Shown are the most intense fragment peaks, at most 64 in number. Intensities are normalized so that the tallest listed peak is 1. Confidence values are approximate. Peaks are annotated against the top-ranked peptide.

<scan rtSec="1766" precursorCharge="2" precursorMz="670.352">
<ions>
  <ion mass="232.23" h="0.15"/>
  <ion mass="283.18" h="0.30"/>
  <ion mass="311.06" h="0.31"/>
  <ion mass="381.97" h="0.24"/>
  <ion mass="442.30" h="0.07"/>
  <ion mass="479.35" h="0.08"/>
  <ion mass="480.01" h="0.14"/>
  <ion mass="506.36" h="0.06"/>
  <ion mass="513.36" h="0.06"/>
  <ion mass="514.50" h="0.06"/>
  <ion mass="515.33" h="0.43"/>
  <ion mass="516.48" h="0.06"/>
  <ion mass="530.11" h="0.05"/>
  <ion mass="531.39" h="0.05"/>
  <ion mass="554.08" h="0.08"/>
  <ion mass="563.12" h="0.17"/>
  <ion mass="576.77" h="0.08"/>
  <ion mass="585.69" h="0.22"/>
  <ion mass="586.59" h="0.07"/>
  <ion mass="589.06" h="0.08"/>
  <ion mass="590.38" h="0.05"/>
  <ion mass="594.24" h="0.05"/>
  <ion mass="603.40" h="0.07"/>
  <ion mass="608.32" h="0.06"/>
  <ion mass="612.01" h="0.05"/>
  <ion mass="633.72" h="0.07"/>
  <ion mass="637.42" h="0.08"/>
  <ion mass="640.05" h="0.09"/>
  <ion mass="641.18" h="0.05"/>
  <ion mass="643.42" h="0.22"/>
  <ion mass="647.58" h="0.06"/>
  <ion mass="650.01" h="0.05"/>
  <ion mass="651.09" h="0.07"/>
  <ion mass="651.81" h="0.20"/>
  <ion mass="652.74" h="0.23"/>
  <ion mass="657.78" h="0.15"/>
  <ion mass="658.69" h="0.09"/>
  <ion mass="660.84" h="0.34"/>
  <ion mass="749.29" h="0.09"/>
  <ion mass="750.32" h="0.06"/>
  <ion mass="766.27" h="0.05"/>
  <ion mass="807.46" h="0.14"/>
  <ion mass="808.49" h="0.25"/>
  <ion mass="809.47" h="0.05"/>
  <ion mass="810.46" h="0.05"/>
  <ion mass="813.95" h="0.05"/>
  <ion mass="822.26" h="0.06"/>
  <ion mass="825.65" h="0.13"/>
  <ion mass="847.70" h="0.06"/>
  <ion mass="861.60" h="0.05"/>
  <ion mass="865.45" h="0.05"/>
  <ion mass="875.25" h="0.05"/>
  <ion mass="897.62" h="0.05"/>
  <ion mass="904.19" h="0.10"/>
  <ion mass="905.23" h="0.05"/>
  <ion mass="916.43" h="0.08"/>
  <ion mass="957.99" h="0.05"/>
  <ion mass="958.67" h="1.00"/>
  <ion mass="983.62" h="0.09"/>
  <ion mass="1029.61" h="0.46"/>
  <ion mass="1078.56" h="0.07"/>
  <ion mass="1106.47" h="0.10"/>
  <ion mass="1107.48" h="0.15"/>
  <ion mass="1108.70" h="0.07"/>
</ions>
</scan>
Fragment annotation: y8 861.60, y9 +P 958.67, y9++ 480.01, y10 +A 1029.61, y10++ 515.33, b2 +YF 311.06, b3 +A 381.97, b4 +P 479.35, b6 +TG 637.42, a2 283.18
What it could be:
#1 YFAPTGVQTEVK: low, 55%

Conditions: Recorded for this sample: organism: Thraustochytrium sp; strain: ATCC 26185; material: cells; treatment: NaCl 0 g/L. Protein cleavage by trypsin. For these spectra the fragmentation method was CID. MS2 resolution: low (0.5 m/z tolerance).